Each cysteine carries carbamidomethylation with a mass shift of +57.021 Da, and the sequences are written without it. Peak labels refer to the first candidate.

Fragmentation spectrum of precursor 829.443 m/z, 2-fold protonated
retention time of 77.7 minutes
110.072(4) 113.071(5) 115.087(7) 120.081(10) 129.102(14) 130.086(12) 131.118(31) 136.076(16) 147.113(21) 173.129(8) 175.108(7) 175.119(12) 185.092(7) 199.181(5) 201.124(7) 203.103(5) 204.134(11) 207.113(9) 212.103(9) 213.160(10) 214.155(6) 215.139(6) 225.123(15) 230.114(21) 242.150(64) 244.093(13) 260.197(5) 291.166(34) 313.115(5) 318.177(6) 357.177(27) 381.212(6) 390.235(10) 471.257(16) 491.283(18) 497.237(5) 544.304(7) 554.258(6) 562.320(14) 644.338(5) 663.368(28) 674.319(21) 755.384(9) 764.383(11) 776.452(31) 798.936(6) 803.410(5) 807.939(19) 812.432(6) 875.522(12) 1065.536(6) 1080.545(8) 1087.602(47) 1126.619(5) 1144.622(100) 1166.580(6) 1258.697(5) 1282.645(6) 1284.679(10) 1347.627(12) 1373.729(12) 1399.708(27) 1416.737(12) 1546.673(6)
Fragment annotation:
147.113 → y1 +K
204.134 → y2 +G
291.166 → y3 +S
390.235 → y4 +V
491.283 → y5 +T
562.320 → y6 +A
663.368 → y7 +T
776.452 → y8 +L
875.522 → y9 +V
1087.602 → y11 +PD
544.304 → y11²⁺
1144.622 → y12 +G
1416.737 → y14 +DR[Deamidated]
242.150 → b2 +LQ
357.177 → b3 +D
129.102 → y1-H2O
130.086 → y1-NH3
1126.619 → y12-H2O
1284.679 → y13-NH3
1399.708 → y14-NH3
764.383 → y15-NH3²⁺
225.123 → b2-NH3
497.237 → b4-NH3
554.258 → b5-NH3
214.155 → a2
173.129 → int(TV-CO)
201.124 → int(TV)
213.160 → int(VL)
215.139 → int(LT)
244.093 → int(QD)
What it could be:
1. LQDR[Deamidated]GPDVLTATVSGK (almost certain)
Modifications: citrullination on R4; Theoretical neutral mass: 1656.8683 Da; Explained intensity: 65%; Organism: Homo sapiens; Precursor neutral mass: 1656.871 Da

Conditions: The sample derives from Homo sapiens. Sample conditions: material: saliva; clinical group: healthy; fraction: 4. Enzyme used for proteolysis: trypsin. Spectra were acquired by HCD fragmentation.